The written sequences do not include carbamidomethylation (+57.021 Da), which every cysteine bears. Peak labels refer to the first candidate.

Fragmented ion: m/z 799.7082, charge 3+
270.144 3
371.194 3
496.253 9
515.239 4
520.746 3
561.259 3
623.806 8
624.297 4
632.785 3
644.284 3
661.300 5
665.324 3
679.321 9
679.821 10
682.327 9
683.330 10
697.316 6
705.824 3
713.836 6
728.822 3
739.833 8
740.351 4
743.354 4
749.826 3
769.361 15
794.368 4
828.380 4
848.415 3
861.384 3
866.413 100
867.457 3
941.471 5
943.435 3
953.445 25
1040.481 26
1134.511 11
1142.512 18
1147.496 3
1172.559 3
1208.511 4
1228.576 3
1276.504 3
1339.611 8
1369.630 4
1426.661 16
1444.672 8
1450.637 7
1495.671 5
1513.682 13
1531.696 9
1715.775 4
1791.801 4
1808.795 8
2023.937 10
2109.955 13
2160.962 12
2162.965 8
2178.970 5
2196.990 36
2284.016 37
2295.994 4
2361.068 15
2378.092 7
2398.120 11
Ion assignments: 496.253 -> y4; 682.327 -> y5; 769.361 -> y6; 866.413 -> y7; 953.445 -> y8; 1040.481 -> y9; 520.746 -> y9^2+; 1369.630 -> y13; 728.822 -> y14^2+; 861.384 -> y16^2+; 1808.795 -> y17; 2109.955 -> y20; 2196.990 -> y21; 2284.016 -> y22; 1142.512 -> y22^2+; 941.471 -> b9; 1172.559 -> b12; 679.321 -> b14^2+; 1444.672 -> b15; 1531.696 -> b16; 1715.775 -> b18; 848.415 -> y7-H2O; 632.785 -> y12-H2O^2+; 2178.970 -> y21-H2O; 270.144 -> b3-H2O; 1339.611 -> b14-H2O; 1426.661 -> b15-H2O; 713.836 -> b15-H2O^2+; 1513.682 -> b16-H2O; 679.821 -> b14^2+ isotope
Ranking:
* LSSSTISHQSSGGQSSPSWFSSR [0.99]
Calculated monoisotopic mass: 2396.0993 Da | Error: +1.5 ppm | Cleavages seen: 14 of 22 | Protein: Uncharacterized protein PB18E9.04c-like (LOC109080227, A0A9Q9V8P2) | Measured neutral mass: 2396.103 Da | Order taken from the database: S4-I6, H8-Q9, S11-G12, G13-Q14, F20-R23

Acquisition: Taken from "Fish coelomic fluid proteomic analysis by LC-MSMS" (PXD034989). The enzyme used for digestion was trypsin. Instrument used: timsTOF Pro.